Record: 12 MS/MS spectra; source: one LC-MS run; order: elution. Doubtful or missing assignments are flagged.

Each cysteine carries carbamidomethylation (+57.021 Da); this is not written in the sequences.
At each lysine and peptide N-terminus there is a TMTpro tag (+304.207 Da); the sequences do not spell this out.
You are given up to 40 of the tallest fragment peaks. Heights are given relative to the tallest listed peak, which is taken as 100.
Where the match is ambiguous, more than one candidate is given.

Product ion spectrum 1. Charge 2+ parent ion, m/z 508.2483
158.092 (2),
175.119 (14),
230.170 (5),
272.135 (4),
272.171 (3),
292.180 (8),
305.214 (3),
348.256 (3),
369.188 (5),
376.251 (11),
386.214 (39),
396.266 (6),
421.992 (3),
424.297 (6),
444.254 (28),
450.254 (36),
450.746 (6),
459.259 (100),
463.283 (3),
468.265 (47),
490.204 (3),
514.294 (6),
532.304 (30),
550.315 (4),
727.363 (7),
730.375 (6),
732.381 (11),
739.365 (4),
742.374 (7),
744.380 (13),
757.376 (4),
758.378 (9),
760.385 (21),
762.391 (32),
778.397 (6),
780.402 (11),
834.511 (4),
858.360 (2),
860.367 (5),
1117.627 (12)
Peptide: ASS(+79.97)PGGR
Chance of being right: 98%
Mass error: +0.0 ppm | Measured neutral mass: 1014.482 Da | Stretches of unproven order: P4-G6
Fragment assignments: 459.259: prec-H3PO4++, 386.214: y4, 532.304: b3-H3PO4, 175.119: y1, 376.251: b1, 369.188: y4-NH3, 272.135: y3-NH3, 348.256: a1, 305.214: intact tag, 463.283: b2, 158.092: y1-NH3

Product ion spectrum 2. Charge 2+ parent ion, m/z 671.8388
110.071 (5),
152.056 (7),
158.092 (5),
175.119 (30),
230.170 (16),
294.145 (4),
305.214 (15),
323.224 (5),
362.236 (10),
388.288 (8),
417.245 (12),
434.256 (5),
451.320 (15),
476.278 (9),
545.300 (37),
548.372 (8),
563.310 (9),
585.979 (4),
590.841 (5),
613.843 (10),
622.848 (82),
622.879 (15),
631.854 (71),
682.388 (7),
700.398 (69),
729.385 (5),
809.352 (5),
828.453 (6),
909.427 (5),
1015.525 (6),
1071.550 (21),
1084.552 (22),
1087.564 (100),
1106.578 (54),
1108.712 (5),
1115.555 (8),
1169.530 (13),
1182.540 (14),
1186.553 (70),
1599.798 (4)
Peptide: GNS(+79.97)PSVLER
Chance of being right: 99%
Mass error: +1.2 ppm | Measured neutral mass: 1341.663 Da | Stretches of unproven order: P4-V6, L7-E8
Fragment assignments: 622.848: prec-H3PO4++, 700.398: y6, 545.300: b3-H3PO4, 175.119: y1, 305.214: intact tag, 417.245: y3, 362.236: b1, 476.278: b2, 682.388: y6-H2O, 828.453: b6-H3PO4, 809.352: b5-H2O, 158.092: y1-NH3, 729.385: b5-H3PO4

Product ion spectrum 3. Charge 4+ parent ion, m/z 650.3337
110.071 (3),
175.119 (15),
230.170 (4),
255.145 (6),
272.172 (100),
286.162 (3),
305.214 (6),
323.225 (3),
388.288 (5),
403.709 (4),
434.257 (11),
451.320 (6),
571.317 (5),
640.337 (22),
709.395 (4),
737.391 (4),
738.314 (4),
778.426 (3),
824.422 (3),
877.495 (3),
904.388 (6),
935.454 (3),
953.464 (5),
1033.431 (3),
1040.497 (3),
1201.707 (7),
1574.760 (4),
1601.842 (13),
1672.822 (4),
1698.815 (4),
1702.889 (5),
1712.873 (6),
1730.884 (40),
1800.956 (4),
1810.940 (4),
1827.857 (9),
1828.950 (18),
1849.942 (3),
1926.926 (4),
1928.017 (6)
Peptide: EHS(+79.97)PSESEKEVVIADPR at M+1
Chance of being right: 99%
Measured neutral mass: 2597.306 Da (M+1 peak) | Stretches of unproven order: P4-D15
Fragment assignments: 272.172: y2, 1730.884: b10-H3PO4, 640.337: b3-H3PO4, 175.119: y1, 1601.842: b9-H3PO4, 434.257: b1, 904.388: b5-H2O, 305.214: intact tag, 255.145: y2-NH3, 953.464: b6-H3PO4, 571.317: b2, 738.314: b3, 737.391: b4-H3PO4, 110.071: imm. H, 1033.431: b6-H2O, 824.422: b5-H3PO4, 286.162: b2++, 778.426: int ESEK, 1040.497: b7-H3PO4

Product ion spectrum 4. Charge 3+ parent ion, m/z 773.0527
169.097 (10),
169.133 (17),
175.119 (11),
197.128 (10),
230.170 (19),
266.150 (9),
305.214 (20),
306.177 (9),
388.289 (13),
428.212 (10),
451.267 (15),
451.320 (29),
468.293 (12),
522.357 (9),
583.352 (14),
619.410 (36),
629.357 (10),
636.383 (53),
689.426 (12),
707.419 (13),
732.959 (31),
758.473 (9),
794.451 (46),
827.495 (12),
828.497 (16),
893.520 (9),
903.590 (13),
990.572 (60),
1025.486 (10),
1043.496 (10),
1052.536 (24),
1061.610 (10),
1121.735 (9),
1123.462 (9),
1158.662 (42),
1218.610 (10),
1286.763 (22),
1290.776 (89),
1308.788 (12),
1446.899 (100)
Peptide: PS(+79.97)SAEDTSPAPVSAPAPPVR
Chance of being right: 45%
Alternative assignments: PSS(+79.97)AEDTSPAPVSAPAPPVR [45%]; PSSAEDTS(+79.97)PAPVSAPAPPVR [5%]
The site of the modification is ambiguous.
Measured neutral mass: 2316.136 Da
Fragment assignments for the first candidate: 990.572: y10, 636.383: y6, 794.451: y8, 1158.662: y12, 305.214: intact tag, 451.267: y4-NH3, 707.419: y7, 468.293: y4, 175.119: y1, 1061.610: y11, 629.357: b4-H3PO4, 266.150: int PAP, 893.520: y9

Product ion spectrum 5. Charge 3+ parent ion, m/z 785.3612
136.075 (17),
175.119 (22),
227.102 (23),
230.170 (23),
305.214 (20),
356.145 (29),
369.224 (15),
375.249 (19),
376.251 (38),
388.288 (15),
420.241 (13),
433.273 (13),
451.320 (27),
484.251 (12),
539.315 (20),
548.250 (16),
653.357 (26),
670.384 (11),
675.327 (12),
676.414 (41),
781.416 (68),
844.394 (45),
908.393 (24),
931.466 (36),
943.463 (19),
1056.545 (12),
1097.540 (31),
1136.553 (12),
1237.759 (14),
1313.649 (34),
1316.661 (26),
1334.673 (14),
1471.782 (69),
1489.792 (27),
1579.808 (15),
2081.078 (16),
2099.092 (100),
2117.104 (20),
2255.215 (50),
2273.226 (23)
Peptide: AYNQPEELVY(+79.97)SQPEM(+15.99)R
Chance of being right: 45%
Alternative assignments: AYNQPEELVYS(+79.97)QPEM(+15.99)R [40%]
The site of the modification is ambiguous.
Measured neutral mass: 2353.062 Da
Fragment assignments for the first candidate: 781.416: b4, 376.251: b1, 356.145: int PEE, 653.357: b3, 908.393: y14++, 175.119: y1, 539.315: b2, 305.214: intact tag, 136.075: imm. Y, 548.250: y4, 1136.553: b7, 484.251: y4-CH4SO

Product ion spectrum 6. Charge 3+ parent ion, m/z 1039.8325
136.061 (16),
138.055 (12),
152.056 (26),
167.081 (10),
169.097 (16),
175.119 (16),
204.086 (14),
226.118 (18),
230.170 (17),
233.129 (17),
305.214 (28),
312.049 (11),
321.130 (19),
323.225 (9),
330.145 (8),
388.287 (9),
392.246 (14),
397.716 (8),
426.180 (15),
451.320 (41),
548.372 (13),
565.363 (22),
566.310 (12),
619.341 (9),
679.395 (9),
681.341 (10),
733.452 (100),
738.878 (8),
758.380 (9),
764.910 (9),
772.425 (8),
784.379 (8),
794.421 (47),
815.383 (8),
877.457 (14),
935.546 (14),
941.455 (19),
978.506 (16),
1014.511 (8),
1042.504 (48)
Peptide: SSSLDM(+15.99)TPYSTPQMS(+79.97)PATTPANK at M+1
Chance of being right: 85%
Alternative assignments: SSSLDM(+15.99)TPYST(+79.97)PQMSPATTPANK at M+1 [5%]
The site of the modification is ambiguous.
Measured neutral mass: 3116.476 Da (M+1 peak) | Stretches of unproven order: P8-A17, P20-A21
Fragment assignments for the first candidate: 733.452: y4, 1042.504: b7, 794.421: b5, 451.320: y1, 305.214: intact tag, 565.363: y2, 941.455: b6, 226.118: int PQ, 169.097: int PA, 978.506: b7-CH4SO, 877.457: b6-CH4SO, 392.246: b1, 935.546: y6, 566.310: b3, 764.910: y12-H3PO4++, 679.395: b4, 1014.511: a7

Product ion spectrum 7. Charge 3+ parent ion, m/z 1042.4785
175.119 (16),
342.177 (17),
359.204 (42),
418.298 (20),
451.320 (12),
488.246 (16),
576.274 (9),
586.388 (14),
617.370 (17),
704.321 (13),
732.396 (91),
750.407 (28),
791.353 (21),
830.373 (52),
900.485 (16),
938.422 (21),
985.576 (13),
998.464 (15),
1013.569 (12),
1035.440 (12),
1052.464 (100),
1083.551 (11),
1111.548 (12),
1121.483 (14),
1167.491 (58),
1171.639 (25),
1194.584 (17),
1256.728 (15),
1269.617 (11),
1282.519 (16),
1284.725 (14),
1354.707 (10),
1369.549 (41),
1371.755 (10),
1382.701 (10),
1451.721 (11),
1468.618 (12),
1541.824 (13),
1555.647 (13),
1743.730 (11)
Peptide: RSSDPALTGLS(+79.97)TSVSDN(+0.98)NFSSEEPSR
Chance of being right: 85%
Mass error: -0.7 ppm | Measured neutral mass: 3124.414 Da | Stretches of unproven order: R1-D4, P5-T12, S21-E22, P24-S25
Fragment assignments: 1052.464: y9, 732.396: b4-H2O, 1167.491: y10, 359.204: y3, 1369.549: y12, 750.407: b4, 1171.639: b9-H2O, 791.353: y7, 938.422: y8, 617.370: b3-H2O, 342.177: y3-NH3, 900.485: b6-H2O, 488.246: y4, 1282.519: y11, 175.119: y1, 1284.725: b10-H2O, 1555.647: y14, 704.321: y6, 1035.440: y9-NH3, 1013.569: b7-H2O, 1468.618: y13, 1451.721: b11-H2O, 1371.755: b11-H3PO4

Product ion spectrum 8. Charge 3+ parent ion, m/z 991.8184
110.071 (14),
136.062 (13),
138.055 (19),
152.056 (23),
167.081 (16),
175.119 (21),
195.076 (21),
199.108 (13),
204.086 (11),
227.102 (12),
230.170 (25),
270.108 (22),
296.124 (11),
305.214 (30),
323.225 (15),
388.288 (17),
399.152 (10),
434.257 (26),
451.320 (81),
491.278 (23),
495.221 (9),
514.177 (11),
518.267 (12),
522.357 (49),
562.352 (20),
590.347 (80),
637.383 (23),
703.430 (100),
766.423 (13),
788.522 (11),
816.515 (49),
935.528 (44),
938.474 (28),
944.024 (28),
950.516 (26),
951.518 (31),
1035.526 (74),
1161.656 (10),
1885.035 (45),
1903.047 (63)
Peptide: EGVILT(+79.97)NENAASPEQPGDEDAK at M+1
Chance of being right: 65%
Alternative assignments: EGVILTNENAAS(+79.97)PEQPGDEDAK at M+1 [35%]
The site of the modification is ambiguous.
Measured neutral mass: 2972.433 Da (M+1 peak)
Fragment assignments for the first candidate: 703.430: b4, 451.320: y1, 590.347: b3, 1035.526: y7, 522.357: y2, 816.515: b5, 305.214: intact tag, 938.474: y6, 434.257: b1, 491.278: b2, 637.383: y3, 270.108: int PGD, 562.352: a3, 199.108: int PE-CO, 766.423: y4, 227.102: int PE, 518.267: y7++, 514.177: int PGDED, 788.522: a5, 399.152: int PGDE

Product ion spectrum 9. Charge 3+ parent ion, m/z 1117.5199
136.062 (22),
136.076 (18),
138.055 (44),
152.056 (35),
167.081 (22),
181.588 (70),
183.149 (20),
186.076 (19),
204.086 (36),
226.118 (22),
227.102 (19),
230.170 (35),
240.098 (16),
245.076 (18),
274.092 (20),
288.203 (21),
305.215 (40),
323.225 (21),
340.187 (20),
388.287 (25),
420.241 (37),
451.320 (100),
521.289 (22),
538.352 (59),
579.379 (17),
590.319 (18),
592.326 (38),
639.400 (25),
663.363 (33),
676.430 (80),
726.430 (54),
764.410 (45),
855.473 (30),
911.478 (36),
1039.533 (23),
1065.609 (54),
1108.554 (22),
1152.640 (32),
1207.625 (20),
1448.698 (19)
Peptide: DTAATFQS(+79.97)VDGS(+79.97)PQAEQSPLESTSK at M+1
Chance of being right: 90%
Alternative assignments: DTAATFQSVDGS(+79.97)PQAEQS(+79.97)PLESTSK at M+1 [5%]
The site of the modification is ambiguous.
Measured neutral mass: 3349.538 Da (M+1 peak) | Stretches of unproven order: S8-Q17, P19-L20
Fragment assignments for the first candidate: 451.320: y1, 538.352: y2, 726.430: y4, 1065.609: y7, 764.410: b5, 305.215: intact tag, 592.326: b3, 420.241: b1, 911.478: b6, 663.363: b4, 1152.640: y8, 855.473: y5, 639.400: y3, 1039.533: b7, 226.118: int PQ, 1108.554: b8-H3PO4, 521.289: b2, 1207.625: b9-H3PO4, 340.187: int PLE

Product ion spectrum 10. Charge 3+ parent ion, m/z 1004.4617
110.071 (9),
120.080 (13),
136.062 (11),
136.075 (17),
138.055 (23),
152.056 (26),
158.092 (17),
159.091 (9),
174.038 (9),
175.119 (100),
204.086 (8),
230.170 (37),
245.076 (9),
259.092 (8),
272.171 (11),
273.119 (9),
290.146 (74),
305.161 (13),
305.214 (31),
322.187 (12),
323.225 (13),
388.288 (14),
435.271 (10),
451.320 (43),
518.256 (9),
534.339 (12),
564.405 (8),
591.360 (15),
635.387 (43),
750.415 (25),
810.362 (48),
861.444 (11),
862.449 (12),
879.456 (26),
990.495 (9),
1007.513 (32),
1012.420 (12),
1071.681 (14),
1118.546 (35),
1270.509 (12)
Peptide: KNTFTAWS(+79.97)EEDSDYEIDDR at M+2
Chance of being right: 40%
Alternative assignments: KNTFT(+79.97)AWSEEDSDYEIDDR at M+2 [30%]; KNT(+79.97)FTAWSEEDSDYEIDDR at M+2 [20%]
The site of the modification is ambiguous.
Measured neutral mass: 3010.363 Da (M+2 peak)
Fragment assignments for the first candidate: 175.119: y1, 290.146: y2, 810.362: y6, 305.214: intact tag, 158.092: y1-NH3, 136.075: imm. Y, 120.080: imm. F, 1012.420: y8, 518.256: y4, 159.091: imm. W, 273.119: y2-NH3

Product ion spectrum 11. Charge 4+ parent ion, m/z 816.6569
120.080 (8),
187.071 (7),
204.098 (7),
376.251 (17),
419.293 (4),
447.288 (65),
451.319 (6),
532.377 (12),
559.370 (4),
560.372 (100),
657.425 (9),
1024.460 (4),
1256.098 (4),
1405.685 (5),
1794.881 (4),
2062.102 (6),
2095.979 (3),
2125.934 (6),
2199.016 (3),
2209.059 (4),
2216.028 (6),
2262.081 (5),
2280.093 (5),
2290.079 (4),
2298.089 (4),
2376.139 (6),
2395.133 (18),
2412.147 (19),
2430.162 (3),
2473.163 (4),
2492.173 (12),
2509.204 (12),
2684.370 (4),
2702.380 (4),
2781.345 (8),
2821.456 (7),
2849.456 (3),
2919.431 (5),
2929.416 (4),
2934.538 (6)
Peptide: AAIPPPVYEEPDRPRS(+79.97)PTGPSNSFLAN
Chance of being right: 70%
Alternative assignments: AAIPPPVYEEPDRPRSPTGPS(+79.97)NSFLAN [5%]; AAIPPPVYEEPDRPRSPTGPSNS(+79.97)FLAN [5%]
The site of the modification is ambiguous.
Measured neutral mass: 3262.598 Da
Fragment assignments for the first candidate: 560.372: b3, 447.288: b2, 2412.147: y22-H3PO4, 376.251: b1, 2509.204: y23-H3PO4, 532.377: a3, 657.425: b4, 120.080: imm. F, 204.098: y2, 187.071: y2-NH3, 2216.028: y20-H3PO4, 2062.102: b16-H3PO4, 2702.380: b23-H3PO4, 1794.881: y17-H3PO4, 419.293: a2, 2929.416: b24-H2O, 2849.456: b24-H3PO4

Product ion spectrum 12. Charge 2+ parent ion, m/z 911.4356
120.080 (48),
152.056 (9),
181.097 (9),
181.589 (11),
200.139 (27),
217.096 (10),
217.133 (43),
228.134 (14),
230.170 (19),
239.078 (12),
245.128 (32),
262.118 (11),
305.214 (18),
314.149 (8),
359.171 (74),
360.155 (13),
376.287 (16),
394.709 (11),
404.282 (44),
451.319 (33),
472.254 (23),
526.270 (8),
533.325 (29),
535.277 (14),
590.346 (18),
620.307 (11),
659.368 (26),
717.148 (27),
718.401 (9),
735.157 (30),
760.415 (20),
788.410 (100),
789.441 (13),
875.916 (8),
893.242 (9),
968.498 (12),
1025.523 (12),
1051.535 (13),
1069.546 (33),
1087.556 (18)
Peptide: VEGS(+79.97)EPTTPFNLF
Chance of being right: 60%
Measured neutral mass: 1820.857 Da
Fragment assignments: 788.410: b5-H3PO4, 359.171: int PFN, 120.080: imm. F, 404.282: b1, 533.325: b2, 659.368: b4-H3PO4, 472.254: int PFNL, 1087.556: b8-H3PO4, 590.346: b3, 305.214: intact tag, 376.287: a1, 620.307: y5-NH3

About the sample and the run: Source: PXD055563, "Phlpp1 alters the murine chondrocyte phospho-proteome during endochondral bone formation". Sample species: Mus musculus. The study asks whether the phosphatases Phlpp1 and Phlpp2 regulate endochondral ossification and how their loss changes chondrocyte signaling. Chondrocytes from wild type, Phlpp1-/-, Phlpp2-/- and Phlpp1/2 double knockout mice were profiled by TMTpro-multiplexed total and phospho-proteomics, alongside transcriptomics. The sample: material: chondrocytes; extract: phosphopeptide enriched (Fe-NTA); fraction: 09. Enzyme: trypsin. For these measurements the instrument was Orbitrap Fusion Lumos.